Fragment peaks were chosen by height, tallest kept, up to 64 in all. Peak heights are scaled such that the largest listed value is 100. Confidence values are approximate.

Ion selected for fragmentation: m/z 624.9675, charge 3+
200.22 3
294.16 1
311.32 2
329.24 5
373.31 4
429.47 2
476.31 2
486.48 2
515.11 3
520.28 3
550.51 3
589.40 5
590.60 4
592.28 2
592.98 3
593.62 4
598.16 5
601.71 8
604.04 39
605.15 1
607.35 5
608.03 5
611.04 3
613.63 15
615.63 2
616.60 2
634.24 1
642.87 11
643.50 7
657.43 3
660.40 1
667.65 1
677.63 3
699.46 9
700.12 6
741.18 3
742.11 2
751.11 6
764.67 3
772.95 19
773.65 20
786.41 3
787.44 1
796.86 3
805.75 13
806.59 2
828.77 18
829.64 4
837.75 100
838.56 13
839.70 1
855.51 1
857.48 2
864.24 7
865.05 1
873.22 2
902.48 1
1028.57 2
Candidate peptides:
#1 AKEFIANAGNAEHM(ox)PEK | confident
Mods: oxidation on M14; Calculated monoisotopic mass: 1871.8836 Da; Precursor error: -1.6 ppm; Bonds covered: 13 of 16; Protein: Biopolymer transport protein ExbD/TolR (BatF92_33550, A0A139JTP0); Residues: 90-106; Taxon: Bacteroides thetaiotaomicron; Residues whose order the peaks leave open: A1-K2, G9-N10, P15-E16
Fragment annotation: 200.22 (b2); 373.31 (y3); 476.31 (b4); 520.28 (y4); 550.51 (y10++); 589.40 (b5); 607.35 (y11++); 642.87 (y12++); 657.43 (y5); 677.63 (b13++); 699.46 (y13++); 751.11 (b14++); 772.95 (y14++); 786.41 (y6); 787.44 (y6 M+1); 828.77 (y15-H2O++ or y15-NH3++); 837.75 (y15++); 857.48 (y7); 864.24 (b16++); 1028.57 (y9)

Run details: The sample comes from Bacteroides thetaiotaomicron. Conditions of this sample: strain: 3731. Protein digestion was performed with trypsin. The mass spectrometer used was LTQ Orbitrap Classic, with CID as the fragmentation method. Fragment masses are of low resolution, good to about 0.5 m/z.